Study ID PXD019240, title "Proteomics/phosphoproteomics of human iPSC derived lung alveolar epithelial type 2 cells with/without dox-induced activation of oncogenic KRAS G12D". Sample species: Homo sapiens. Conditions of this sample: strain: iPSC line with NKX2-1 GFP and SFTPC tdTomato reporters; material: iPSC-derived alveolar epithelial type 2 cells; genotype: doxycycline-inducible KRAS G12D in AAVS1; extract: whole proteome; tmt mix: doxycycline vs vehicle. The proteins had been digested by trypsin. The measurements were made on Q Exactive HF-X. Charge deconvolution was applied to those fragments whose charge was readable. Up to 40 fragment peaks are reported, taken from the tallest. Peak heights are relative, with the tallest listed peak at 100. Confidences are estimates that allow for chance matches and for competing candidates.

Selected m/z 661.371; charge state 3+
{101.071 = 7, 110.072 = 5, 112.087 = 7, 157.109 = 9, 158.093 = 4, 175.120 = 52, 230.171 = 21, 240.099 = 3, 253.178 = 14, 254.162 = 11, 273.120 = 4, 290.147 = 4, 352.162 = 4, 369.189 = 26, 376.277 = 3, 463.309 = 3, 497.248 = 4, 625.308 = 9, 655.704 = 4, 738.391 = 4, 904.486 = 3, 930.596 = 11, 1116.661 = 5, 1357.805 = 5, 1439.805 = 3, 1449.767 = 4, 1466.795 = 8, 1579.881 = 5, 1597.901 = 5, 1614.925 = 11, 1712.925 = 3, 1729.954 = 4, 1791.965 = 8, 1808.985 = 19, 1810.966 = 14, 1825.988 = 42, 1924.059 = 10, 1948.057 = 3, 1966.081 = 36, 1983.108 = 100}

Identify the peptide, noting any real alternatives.
* RPDQQLQGEGK[TMT6plex]IIDR [99%]

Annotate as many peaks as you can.
101.07 → Imm-Q
112.09 → Imm-R-NH3
157.11 → y1-H2O
158.09 → y1-NH3
175.12 → y1
230.17 → whole tag
254.16 → b2
273.12 → y2-NH3
290.15 → y2
352.16 → b3-NH3
369.19 → b3
497.25 → b4
625.31 → b5
655.70 → parent-NH3(3+)
738.39 → b6
930.60 → y6
1116.66 → y8
1357.81 → y10
1449.77 → b11-NH3
1466.80 → b11
1579.88 → b12
1808.99 → y14-NH3
1825.99 → y14